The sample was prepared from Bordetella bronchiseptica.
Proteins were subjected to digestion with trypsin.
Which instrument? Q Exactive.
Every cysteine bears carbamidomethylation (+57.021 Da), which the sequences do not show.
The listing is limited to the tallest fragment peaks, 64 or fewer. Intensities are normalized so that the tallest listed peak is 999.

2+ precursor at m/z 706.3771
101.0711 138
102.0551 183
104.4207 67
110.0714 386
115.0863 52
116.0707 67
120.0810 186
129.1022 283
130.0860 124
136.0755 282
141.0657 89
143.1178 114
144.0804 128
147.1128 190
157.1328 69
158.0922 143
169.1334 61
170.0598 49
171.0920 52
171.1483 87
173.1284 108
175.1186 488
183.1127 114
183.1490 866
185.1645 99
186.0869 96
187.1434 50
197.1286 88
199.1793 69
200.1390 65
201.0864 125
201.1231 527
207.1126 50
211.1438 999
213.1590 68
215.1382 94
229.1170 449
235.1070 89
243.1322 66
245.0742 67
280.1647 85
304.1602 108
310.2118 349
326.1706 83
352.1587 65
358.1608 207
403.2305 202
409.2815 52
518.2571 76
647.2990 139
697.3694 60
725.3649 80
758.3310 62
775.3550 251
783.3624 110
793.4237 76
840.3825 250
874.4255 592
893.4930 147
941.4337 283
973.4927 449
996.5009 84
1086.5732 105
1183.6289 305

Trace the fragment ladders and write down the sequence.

The precursor at m/z 706.3771, charge 2+, has a neutral mass of 1410.740 Da.

In the y series, reading runs from the C-terminus and begins at water plus a proton (19.018):
y1 175.1186: +156.1008 = R
y2 304.1602: +129.0416 = E
y3 403.2305: +99.0703 = V
y4 518.2571: +115.0266 = D
y5 647.2990: +129.0419 = E
y6 775.3550: +128.0560 = Q
y7 874.4255: +99.0705 = V
y8 973.4927: +99.0672 = V
y9 1086.5732: +113.0805 = L/I
y10 1183.6289: +97.0557 = P
Intact peptide (MH+) less the final y ion: 228.12 = a gap that could be D + L/I, or E + V

b series, N-terminal residue first, counted from a proton (1.007):
b2 229.1170: +228.1097 = a gap that could be D + L/I, or E + V, or M + P
b3 326.1706: +97.0536 = P

Result: {228.1097}PLVVQEDVER, incomplete where a mass is shown. Leu and Ile weigh the same, so both are written L.

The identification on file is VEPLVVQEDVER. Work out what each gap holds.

228.1097 Da is VE, whose residues add up to 228.111.
Its calculated mass is 1410.735 Da, and the precursor gives 1410.740.

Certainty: 0.99
Peaks accounted for: y_7 (874.4255), a_2 (201.1231), y_1 (175.1186), b_2 (229.1170), y_8 (973.4927), PLV internal (310.2118), y_10 (1183.6289), y_6 (775.3550), y_3 (403.2305), imm(E) (102.0551), y_1-NH3 (158.0922), y_5 (647.2990), imm(Q) (101.0711), y_2 (304.1602), y_9 (1086.5732), b_3 (326.1706), y_4 (518.2571), y_6-NH3 (758.3310), parent-H2O^2+ (697.3694), PLVV internal (409.2815)